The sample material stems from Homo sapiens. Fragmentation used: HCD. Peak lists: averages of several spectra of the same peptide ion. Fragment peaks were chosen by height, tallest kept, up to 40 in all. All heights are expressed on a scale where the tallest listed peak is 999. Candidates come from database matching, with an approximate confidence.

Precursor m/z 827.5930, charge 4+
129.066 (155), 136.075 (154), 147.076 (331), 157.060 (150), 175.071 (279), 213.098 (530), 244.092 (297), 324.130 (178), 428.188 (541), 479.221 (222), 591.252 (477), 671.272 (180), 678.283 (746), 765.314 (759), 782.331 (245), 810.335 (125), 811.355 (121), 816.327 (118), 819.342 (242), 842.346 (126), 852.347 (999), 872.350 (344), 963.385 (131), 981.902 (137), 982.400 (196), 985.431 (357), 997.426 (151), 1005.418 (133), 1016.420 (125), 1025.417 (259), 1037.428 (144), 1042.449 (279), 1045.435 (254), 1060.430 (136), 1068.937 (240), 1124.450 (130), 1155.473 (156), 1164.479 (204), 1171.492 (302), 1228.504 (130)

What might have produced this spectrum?
SSSSGQHGSGLGESSGFGHHESSSGQSSSYSQHG
Estimated confidence: secure, 99%
Close rivals: none

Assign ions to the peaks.
213.10 is y2, 428.19 is y4, 591.25 is y5, 678.28 is y6, 765.31 is y7, 852.35 is y8, 1037.43 is y10, 1124.45 is y11, 981.90 is y19^2, 1025.42 is y20^2, 1068.94 is y21^2, 175.07 is b2, 671.27 is b7, 872.35 is b10, 985.43 is b11, 1042.45 is b12, 1171.49 is b13, 1005.42 is b21^2, 1164.48 is b25^2, 1228.50 is b26^2, 819.34 is b26^3, 324.13 is y3-17, 963.39 is y9-17, 842.35 is y16-18^2, 1016.42 is y20-18^2, 1060.43 is y21-17^2, 157.06 is b2-18, 244.09 is b3-18, 1155.47 is b25-18^2, 147.08 is a2, 479.22 is internal FGHH, 136.08 is imm. Y, 982.40 is y19^2+i

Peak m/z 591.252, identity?
The ion y5 accounts for m/z 591.252: the last 5 residues (YSQHG), charge 1+.